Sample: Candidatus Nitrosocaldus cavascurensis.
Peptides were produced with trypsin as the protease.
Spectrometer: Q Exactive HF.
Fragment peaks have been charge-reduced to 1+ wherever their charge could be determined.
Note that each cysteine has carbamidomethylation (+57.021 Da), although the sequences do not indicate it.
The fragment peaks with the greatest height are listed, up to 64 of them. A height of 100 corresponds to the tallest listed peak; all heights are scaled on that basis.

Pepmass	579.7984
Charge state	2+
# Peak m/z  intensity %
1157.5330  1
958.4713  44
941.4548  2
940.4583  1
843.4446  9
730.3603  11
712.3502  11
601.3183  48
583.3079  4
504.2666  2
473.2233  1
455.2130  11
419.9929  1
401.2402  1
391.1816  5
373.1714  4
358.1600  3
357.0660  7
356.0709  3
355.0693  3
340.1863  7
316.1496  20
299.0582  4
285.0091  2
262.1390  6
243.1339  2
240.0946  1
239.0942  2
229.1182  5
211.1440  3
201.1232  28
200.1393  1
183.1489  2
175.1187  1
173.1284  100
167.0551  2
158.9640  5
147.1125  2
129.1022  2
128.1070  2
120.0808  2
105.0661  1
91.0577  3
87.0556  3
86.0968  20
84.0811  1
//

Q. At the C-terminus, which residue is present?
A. The residue is lysine (K).

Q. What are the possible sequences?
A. SIDIEPLEDK
Est. probability: 99%

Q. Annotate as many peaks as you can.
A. 84.0811 immonium K-17; 86.0968 immonium L/I; 129.1022 y1-18; 147.1125 y1; 173.1284 a2; 183.1489 PL-28 internal; 201.1232 b2; 211.1440 PL internal; 229.1182 ID internal; 243.1339 IE internal; 262.1390 y2; 316.1496 b3; 340.1863 IEP internal; 358.1600 DIE internal; 373.1714 y3-18; 391.1816 y3; 455.2130 DIEP internal; 504.2666 y4; 583.3079 y5-18; 601.3183 y5; 712.3502 y6-18; 730.3603 y6; 843.4446 y7; 940.4583 y8-18; 958.4713 y8

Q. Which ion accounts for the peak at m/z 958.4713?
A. At m/z 958.4713: y8, corresponding to the last 8 residues (DIEPLEDK), charge 1+.

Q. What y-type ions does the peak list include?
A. y1, y2, y3, y4, y5, y6, y7 and y8.